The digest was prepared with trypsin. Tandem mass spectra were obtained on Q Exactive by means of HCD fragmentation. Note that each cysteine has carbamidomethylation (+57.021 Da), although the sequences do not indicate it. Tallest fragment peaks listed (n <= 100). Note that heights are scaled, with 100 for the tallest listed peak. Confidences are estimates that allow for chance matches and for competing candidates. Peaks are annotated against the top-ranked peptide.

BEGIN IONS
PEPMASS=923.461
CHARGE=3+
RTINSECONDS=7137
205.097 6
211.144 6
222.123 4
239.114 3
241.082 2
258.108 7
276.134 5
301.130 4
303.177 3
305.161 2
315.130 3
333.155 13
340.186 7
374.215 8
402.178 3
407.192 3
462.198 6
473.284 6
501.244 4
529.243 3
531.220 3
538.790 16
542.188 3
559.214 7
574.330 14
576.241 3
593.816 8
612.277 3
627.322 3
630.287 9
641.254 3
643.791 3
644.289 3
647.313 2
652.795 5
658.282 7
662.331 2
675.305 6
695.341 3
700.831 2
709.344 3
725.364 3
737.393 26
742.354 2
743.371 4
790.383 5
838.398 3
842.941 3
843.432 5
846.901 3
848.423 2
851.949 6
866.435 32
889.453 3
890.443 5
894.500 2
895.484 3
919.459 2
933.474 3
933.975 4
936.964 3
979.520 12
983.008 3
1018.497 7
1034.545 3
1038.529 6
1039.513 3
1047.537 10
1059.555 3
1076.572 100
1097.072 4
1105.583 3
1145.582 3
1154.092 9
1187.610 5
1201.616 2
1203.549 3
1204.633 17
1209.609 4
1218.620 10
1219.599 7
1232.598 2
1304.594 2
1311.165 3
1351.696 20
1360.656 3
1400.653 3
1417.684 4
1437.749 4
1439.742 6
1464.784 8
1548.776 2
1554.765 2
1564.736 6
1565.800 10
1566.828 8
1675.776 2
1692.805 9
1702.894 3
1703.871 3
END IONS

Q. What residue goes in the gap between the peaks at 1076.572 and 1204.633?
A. With a residue mass of 128.059, glutamine (Q) matches the gap of 128.061.

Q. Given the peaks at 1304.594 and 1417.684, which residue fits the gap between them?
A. Gap: 113.090 | Match: leucine or isoleucine (L/I) | Residue mass: 113.084

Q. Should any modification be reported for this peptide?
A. No modification to report.

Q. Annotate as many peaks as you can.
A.
303.18,y2
374.22,y3
473.28,y4
574.33,y5
737.39,y6
866.44,y7
979.52,y8
1076.57,y9
538.79,y9^2
1204.63,y10
1351.70,y11
1464.78,y12
1702.89,y14
851.95,y14^2
933.47,y15^2
983.01,y16^2
1047.54,y17^2
1097.07,y18^2
1154.09,y19^2
1218.62,y20^2
1311.17,y22^2
205.10,b2
333.16,b3
462.20,b4
576.24,b5
675.31,b6
1203.55,b10
1304.59,b11
652.80,b11^2
1417.68,b12
709.34,b12^2
1564.74,b13
1692.81,b14
846.90,b14^2
848.42,y7-18
1059.56,y9-17
1187.61,y10-17
593.82,y10-18^2
842.94,y14-18^2
843.43,y14-17^2
1038.53,y17-18^2
1145.58,y19-17^2
1209.61,y20-18^2
559.21,b5-17
658.28,b6-17
643.79,b11-18^2
644.29,b11-17^2
1400.65,b12-17
700.83,b12-17^2
1675.78,b14-17
838.40,b14-17^2
305.16,a3
647.31,a6
211.14,internal PL
239.11,internal HT
258.11,internal QE
276.13,internal FQ
301.13,internal YH
315.13,internal GQE
340.19,internal PLE
402.18,internal YHT
501.24,internal VYHT
529.24,internal EVYH
933.98,y15^2+i

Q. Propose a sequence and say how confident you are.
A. FGQENVEVYHTLFQPLEYTVAQR
Confidence in the match: 99%

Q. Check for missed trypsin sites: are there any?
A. None.

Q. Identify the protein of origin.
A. thioredoxin-disulfide reductase (NADPH) (NEMVEDRAFT_v1g188544, A7SDH7), residues 490 to 512.